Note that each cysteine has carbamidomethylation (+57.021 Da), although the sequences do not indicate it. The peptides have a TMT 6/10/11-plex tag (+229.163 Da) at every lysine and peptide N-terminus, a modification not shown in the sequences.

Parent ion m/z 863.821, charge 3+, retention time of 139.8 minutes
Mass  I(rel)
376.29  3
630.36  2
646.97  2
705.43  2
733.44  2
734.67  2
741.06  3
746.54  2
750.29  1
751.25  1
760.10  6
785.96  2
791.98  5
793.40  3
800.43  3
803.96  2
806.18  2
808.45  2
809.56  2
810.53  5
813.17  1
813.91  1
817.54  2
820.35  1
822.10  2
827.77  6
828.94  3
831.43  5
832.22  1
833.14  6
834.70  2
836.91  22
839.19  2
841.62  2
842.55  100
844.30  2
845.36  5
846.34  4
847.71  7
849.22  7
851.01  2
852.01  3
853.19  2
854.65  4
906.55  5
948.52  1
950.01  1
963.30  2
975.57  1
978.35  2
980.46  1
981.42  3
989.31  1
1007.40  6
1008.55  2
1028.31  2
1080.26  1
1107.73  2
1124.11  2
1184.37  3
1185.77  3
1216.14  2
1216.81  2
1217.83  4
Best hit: LASEYLTPEEM(ox)VTFKK (very strong)
Modifications: oxidation on M11; Formula: C110[13C]12H196N21[15N]3O34S; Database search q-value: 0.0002; Protein: U4/U6.U5 tri-snRNP-associated protein 1 (SART1, O43290); Position in protein: 386-401; Taxon: Homo sapiens; Stretches of unproven order: L1-E4, P8-K15
Fragment ions: 376.29 is y1, 630.36 is b4, 791.98 is y9^2+, 793.40 is b5, 842.55 is y10^2+, 906.55 is b6, 1007.40 is b7, 1008.55 is b7 iso1, 1107.73 is b15^2+

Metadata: The specimen is from Homo sapiens. Sample conditions: run type: fraction series; material: hiPSC-derived pancreatic endocrine cells and adult pancreatic islets (mixed in TMT pool); extract: basic pH reversed-phase peptide fraction. Enzymatic digestion was performed using trypsin. The mass spectrometer used was Orbitrap Fusion, with CID as the fragmentation method. Fragment m/z values are accurate only to about 0.5.